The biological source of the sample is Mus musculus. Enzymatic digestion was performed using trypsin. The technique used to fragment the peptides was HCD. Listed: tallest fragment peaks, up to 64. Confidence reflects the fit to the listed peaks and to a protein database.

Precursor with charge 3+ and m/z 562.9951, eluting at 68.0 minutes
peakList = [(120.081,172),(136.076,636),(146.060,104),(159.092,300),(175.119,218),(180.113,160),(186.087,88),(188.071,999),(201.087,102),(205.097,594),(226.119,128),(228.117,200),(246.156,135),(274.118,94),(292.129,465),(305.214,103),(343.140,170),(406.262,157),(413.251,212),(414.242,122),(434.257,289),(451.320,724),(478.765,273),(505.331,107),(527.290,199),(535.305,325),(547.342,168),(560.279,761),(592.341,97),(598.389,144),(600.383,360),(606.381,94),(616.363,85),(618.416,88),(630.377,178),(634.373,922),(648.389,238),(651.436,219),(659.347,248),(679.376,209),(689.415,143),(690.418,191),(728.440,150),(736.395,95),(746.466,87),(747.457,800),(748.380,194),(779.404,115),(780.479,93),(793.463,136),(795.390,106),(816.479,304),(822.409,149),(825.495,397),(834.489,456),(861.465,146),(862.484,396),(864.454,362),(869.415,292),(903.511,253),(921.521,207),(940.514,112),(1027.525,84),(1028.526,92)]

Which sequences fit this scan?
  [+304.2071]-ELTVDPQGALAIR (0.99)

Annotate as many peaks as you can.
175.119: y1; 600.383: y6; 728.440: y7; 825.495: y8; 413.251: y8^2+; 940.514: y9; 434.257: b1; 547.342: b2; 648.389: b3; 747.457: b4; 862.484: b5; 630.377: b3-H2O; 406.262: a1; 834.489: a5; 305.214: intact tag

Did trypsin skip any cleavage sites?
No, none.

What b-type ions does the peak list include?
b1, b2, b3, b4 and b5.

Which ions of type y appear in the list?
y1, y6, y7, y8 and y9.

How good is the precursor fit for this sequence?
A theoretical m/z of 562.9952 puts the error at -0.1 ppm.